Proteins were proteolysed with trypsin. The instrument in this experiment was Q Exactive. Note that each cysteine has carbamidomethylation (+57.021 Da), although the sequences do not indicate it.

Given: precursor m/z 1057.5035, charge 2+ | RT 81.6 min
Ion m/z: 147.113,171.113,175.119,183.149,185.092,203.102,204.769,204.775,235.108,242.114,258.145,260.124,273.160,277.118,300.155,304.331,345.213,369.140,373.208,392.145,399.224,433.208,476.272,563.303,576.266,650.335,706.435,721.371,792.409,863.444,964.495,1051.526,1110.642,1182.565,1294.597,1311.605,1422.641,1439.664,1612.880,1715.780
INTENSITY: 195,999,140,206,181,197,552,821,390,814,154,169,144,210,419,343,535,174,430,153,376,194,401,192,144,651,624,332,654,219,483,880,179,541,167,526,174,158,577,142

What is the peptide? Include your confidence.
VALDFEQEMSTAAASSSLEK
Match probability: 99%

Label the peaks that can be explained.
171.113 [b2], 1051.526 [y11], 242.114 [int STA-H2O], 792.409 [y8], 650.335 [y6], 1182.565 [y12], 1311.605 [y13], 964.495 [y10], 300.155 [int ALD], 476.272 [y4], 399.224 [b4], 721.371 [y7], 863.444 [y9], 277.118 [int FE], 147.113 [y1], 563.303 [y5], 1422.641 [y14-NH3], 260.124 [int STA], 1439.664 [y14], 258.145 [y2-H2O], 392.145 [int DFE], 1715.780 [y16]

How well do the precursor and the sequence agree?
Calculated m/z 1057.5015 implies an error of +1.9 ppm.

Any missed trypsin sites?
Missed cleavages: none.

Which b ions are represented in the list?
b2 and b4.